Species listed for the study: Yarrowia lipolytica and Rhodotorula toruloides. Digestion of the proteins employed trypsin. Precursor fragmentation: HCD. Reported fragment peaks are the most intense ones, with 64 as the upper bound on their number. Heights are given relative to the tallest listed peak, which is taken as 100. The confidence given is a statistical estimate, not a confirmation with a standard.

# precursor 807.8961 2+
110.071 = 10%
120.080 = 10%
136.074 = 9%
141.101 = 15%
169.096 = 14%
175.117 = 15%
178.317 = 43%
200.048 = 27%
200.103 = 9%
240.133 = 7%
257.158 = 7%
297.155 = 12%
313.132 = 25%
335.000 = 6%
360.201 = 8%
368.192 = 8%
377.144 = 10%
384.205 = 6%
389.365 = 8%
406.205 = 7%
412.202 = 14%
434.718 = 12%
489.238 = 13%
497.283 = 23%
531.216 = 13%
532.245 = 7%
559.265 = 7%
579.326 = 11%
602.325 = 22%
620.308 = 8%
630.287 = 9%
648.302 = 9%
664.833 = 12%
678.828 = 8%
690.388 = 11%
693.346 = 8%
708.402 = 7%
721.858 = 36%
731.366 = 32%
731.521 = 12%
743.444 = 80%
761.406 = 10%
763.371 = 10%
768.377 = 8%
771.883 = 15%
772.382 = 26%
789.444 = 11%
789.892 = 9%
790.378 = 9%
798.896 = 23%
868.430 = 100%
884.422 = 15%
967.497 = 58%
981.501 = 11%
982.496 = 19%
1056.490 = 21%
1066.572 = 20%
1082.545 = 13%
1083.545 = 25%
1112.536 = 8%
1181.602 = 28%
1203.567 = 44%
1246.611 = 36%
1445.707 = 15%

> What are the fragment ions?
y1: 175.12
y3: 360.20
y4: 489.24
y5: 602.33
y6: 731.37
y7: 868.43
y7++: 434.72
y8: 967.50
y9: 1066.57
y10: 1181.60
y11++: 664.83
y12++: 693.35
y13++: 721.86
y14++: 772.38
b7: 648.30
b9: 884.42
y14-H2O++: 763.37
b6-H2O: 531.22
b7-H2O: 630.29
a7: 620.31
prec-H2O++: 798.90
GGFD internal: 377.14
imm H: 110.07
imm F: 120.08

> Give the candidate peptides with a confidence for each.
ATGGFDVVHEIENAR (0.99)